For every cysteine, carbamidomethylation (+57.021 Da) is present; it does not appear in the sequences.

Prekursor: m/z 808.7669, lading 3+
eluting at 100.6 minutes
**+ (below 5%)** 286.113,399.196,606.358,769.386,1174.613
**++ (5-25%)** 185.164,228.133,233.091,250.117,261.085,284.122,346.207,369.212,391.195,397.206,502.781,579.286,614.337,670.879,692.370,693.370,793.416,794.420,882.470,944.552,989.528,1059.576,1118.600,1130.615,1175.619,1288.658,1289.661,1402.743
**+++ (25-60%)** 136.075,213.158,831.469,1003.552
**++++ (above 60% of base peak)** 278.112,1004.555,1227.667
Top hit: GEEILHKYNLPADLPQFIQAK
Match confidence: high
Not ruled out: none
PTMs: none; Error: -2.5 ppm; Explained intensity: 40%; Bond coverage: 8 of 20; Taxon: Mus musculus; Neutral mass: 2423.279 Da; Residues whose order the peaks leave open: G1-N9, P15-Q16, F17-I18, Q19-K21
Explained peaks: 346.207 = y3 | 606.358 = y5 | 831.469 = y7 | 944.552 = y8 | 1059.576 = y9 | 1130.615 = y10 | 1227.667 = y11 | 614.337 = y11++ | 670.879 = y12++ | 1175.619 = y20-NH3++ | 284.122 = PAD internal | 391.195 = YNL internal | 397.206 = LPAD internal | 136.075 = immonium Y

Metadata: Sample origin: Mus musculus. Digestion: trypsin. The mass spectrometer used was Q Exactive HF, with HCD as the fragmentation method.